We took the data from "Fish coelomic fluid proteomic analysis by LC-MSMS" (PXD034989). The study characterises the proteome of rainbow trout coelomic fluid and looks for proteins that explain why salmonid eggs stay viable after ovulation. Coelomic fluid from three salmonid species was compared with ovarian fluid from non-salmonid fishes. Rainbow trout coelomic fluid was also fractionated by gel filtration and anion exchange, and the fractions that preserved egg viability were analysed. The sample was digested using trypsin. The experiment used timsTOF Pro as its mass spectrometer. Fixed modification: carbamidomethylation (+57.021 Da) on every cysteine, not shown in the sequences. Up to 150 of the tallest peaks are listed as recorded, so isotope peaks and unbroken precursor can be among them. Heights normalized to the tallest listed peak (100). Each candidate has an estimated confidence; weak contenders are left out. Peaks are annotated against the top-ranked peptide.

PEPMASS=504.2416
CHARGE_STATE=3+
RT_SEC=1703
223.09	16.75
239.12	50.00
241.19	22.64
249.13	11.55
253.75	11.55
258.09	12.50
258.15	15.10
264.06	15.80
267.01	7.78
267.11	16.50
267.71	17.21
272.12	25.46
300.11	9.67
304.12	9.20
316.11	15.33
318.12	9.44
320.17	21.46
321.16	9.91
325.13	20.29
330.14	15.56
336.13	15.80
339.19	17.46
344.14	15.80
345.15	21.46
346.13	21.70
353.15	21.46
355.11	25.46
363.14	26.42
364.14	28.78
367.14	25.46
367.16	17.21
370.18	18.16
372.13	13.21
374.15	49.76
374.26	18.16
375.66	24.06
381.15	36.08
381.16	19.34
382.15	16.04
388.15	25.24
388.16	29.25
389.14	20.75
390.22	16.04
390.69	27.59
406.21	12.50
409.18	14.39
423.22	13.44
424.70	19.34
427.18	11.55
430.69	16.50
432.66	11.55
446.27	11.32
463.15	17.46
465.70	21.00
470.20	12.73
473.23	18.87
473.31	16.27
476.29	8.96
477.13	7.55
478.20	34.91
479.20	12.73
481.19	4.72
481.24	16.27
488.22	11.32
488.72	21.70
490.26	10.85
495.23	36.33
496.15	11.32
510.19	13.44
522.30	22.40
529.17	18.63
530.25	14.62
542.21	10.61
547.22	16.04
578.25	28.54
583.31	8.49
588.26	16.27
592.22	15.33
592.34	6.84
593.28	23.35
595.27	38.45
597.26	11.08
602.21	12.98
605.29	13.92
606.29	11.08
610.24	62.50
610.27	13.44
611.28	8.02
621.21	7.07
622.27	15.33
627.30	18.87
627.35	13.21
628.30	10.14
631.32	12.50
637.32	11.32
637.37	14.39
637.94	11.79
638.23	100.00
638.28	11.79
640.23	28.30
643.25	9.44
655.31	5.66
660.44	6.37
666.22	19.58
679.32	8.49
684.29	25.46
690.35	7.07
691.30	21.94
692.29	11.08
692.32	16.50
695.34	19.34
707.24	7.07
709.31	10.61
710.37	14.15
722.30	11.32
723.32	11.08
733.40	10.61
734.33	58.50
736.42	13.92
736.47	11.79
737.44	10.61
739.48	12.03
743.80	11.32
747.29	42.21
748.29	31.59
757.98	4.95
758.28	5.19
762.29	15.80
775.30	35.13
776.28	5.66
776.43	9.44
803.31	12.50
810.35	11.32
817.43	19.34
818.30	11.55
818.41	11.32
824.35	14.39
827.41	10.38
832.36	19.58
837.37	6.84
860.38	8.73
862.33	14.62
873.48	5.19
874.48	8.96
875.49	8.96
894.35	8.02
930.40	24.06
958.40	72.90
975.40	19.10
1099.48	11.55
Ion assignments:
239.12  a2
258.15  y2-18
267.11  b2
353.15  a3
363.14  b3-18
381.15  b3
382.15  b3 M+1
388.15  b6^2
423.22  y3
478.20  b4
479.20  b8-18^2
621.21  b5-17
638.23  b5
736.42  y6
747.29  a6
748.29  a6 M+1
775.30  b6
873.48  y7
958.40  b8-17
975.40  b8
Proposed peptide: HENPCHISIFEK 0.99
Mass error: -0.3 ppm | Explained intensity: 22% | Cleavages seen: 7 of 11 | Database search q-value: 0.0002 | Protein: Complement component 6, duplicate 2 (LOC116034818, A0A8D0DE00) | Order not fixed by the main ion series: H1-E2, I7-S8, F10-K12